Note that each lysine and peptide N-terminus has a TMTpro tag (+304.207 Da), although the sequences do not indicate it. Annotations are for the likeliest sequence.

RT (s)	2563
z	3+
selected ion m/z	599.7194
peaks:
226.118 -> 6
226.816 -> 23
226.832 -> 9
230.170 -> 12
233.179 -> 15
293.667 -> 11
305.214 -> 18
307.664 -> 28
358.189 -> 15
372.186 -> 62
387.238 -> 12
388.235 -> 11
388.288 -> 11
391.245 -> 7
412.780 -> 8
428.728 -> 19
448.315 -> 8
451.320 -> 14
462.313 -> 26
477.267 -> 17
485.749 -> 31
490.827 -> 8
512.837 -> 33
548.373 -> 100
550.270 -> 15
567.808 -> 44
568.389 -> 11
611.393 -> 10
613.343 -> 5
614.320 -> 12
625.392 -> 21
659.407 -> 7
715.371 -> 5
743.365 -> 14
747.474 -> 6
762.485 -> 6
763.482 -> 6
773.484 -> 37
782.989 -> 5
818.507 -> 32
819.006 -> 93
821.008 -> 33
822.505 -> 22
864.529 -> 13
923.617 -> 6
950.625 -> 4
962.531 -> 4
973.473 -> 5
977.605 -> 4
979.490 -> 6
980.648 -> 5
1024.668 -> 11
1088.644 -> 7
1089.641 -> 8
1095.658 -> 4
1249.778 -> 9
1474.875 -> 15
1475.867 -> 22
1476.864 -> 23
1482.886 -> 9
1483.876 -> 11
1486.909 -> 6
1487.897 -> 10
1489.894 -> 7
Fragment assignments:
305.21 intact tag
412.78 b2++
451.32 y1
462.31 b3++
512.84 b4++
548.37 y2
625.39 b6++
659.41 y3-NH3
773.48 y4
923.62 b3
1024.67 b4
1249.78 b6
Call: SKVTPQPK
ID confidence: near certain
Alternatives: nothing close
Modifications: only the fixed ones
Elemental formula: C63[13C]21H144N14[15N]6O21
Calculated mass: 1796.1342 Da
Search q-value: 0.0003
Stretches of unproven order: S1-K2, P5-Q6

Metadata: The peptides come from proteins digested with trypsin. What were the spectra measured on? Orbitrap Fusion Lumos.